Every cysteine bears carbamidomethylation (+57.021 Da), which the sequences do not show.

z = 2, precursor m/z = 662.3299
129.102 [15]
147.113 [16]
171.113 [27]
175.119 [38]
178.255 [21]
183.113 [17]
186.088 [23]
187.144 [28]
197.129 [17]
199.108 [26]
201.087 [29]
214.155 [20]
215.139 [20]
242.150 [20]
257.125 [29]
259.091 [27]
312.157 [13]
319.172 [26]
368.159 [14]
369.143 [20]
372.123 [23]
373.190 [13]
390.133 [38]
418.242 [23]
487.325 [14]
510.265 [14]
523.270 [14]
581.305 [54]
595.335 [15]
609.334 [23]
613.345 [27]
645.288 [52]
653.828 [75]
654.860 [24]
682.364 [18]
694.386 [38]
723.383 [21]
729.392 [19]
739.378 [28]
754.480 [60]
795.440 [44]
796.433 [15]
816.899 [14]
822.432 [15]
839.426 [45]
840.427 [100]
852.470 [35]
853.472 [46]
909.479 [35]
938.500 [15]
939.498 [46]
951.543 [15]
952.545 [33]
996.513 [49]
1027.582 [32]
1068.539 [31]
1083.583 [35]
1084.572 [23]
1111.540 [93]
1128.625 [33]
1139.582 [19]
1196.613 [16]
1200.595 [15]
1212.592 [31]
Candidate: QGAEVTEVTAYR
Reliability: high
Mods: none; Theoretical neutral mass: 1322.6466 Da; Explained intensity: 16%; Cleavages seen: 7 of 11; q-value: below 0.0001; Measured neutral mass: 1322.645 Da; Residues whose order the peaks leave open: Q1-G2, T6-E7, T9-Y11
Interpreted peaks:
y1 175.119
b2 186.088
b3 257.125
b4-H2O 368.159
b4-NH3 369.143
y4 510.265
y5 609.334
precursor-NH3++ 653.828
y7 839.426
y8 938.500

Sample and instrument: Sample species: Moorella thermoacetica ATCC 39073. Sample details: strain: ATCC 39073. Enzymatic digestion was performed using trypsin. Fragmentation: HCD; instrument: Orbitrap Fusion Lumos.